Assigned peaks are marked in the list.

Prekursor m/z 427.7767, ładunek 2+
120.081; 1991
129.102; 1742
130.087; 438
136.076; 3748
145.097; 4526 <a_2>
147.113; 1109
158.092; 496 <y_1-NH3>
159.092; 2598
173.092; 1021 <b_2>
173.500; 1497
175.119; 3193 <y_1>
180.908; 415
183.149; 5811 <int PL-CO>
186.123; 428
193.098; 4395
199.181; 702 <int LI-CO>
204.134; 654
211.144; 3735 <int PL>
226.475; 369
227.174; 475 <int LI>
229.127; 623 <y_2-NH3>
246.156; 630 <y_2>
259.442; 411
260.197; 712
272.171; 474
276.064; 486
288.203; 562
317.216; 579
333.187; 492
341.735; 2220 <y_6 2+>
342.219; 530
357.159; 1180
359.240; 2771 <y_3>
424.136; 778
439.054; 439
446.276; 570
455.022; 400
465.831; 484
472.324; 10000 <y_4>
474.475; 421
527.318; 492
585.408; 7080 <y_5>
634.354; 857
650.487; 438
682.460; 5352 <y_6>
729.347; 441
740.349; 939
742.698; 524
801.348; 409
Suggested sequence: TAPLILAR 0.99
Calculated monoisotopic mass: 853.5385 Da | Share of listed intensity explained: 60% | Bond coverage: 6 of 7 | Protein: E3 ubiquitin-protein ligase UBR4 (Ubr4, A2AN08) | Protein positions: 850-857 | Species: Mus musculus | Precursor neutral mass: 853.539 Da | Order taken from the database: T1-A2

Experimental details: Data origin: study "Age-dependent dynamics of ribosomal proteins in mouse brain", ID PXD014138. The sample was taken from Mus musculus. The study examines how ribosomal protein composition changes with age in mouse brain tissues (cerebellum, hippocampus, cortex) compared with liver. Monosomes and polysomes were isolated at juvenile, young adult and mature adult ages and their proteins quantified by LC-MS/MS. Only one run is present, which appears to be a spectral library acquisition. Recorded for this sample: strain: CD-1 IGS. Digestion of the proteins employed trypsin. The data come from Orbitrap Fusion.